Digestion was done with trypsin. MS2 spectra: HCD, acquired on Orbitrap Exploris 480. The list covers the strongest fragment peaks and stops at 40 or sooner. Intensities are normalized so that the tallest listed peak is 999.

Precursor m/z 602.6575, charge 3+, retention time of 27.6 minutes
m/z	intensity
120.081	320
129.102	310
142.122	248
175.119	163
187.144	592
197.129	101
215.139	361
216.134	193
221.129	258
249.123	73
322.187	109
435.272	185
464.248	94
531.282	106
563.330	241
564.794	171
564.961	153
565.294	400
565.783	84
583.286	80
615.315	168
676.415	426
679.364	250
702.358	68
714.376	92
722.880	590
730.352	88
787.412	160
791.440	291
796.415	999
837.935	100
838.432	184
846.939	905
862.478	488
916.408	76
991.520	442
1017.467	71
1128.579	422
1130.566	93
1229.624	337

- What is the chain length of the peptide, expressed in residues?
  Number of residues: 15.

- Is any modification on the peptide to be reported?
  No, none to report.

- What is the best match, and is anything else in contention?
  #1 ITFSKTHEADLQLFR: 99%

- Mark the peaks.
  imm F = 120.081 | y1 = 175.119 | a2 = 187.144 | b2-H2O = 197.129 | b2 = 215.139 | int SK = 216.134 | int TF-CO = 221.129 | int TF = 249.123 | y2 = 322.187 | y3 = 435.272 | int TFSK = 464.248 | y13+++ = 531.282 | y4 = 563.330 | y9++ = 564.794 | y14+++ = 564.961 | y10++ = 615.315 | y5 = 676.415 | y11++ = 679.364 | y12++ = 722.880 | y13-H2O++ = 787.412 | y6 = 791.440 | y13++ = 796.415 | y14-H2O++ = 837.935 | y14-NH3++ = 838.432 | y14++ = 846.939 | y7 = 862.478 | y8 = 991.520 | y9 = 1128.579 | y10 = 1229.624